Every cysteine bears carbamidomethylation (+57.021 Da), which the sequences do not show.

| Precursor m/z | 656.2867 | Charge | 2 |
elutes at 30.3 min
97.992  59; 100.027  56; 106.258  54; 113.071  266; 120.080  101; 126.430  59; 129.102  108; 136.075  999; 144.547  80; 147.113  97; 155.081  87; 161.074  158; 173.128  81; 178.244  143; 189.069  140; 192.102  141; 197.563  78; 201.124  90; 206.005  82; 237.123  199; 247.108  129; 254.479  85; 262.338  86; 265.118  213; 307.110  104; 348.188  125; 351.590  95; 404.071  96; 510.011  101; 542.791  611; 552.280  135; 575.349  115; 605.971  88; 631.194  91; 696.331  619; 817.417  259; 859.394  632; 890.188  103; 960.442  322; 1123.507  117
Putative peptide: GMYTYGSGFNSK
ID confidence: confident
Next best: -
Elemental formula: C58H82N14O19S; Share of listed intensity explained: 57%
Peak annotations: 147.113 -> y1 | 348.188 -> y3 | 552.280 -> y5 | 696.331 -> y7 | 859.394 -> y8 | 960.442 -> y9 | 1123.507 -> y10 | 189.069 -> b2 | 129.102 -> y1-H2O | 161.074 -> a2 | 237.123 -> int YT-CO | 247.108 -> int YT-H2O | 265.118 -> int YT | 120.080 -> imm F | 136.075 -> imm Y

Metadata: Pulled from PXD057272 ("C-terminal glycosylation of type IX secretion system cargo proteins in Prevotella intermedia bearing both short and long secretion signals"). The sample is from Prevotella intermedia ATCC 25611 = DSM 20706. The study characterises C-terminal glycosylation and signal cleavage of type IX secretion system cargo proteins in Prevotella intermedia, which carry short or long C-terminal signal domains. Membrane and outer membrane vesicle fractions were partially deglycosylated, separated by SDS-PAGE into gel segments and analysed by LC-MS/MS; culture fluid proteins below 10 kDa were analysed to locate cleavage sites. Recorded for this sample: strain: ATCC 25611; medium: brain-heart infusion and tryptic soy broth with hemin, vitamin K and cysteine; time: 24 h growth. Proteins were cut into peptides with trypsin. Instrument for these spectra: Orbitrap Fusion Lumos.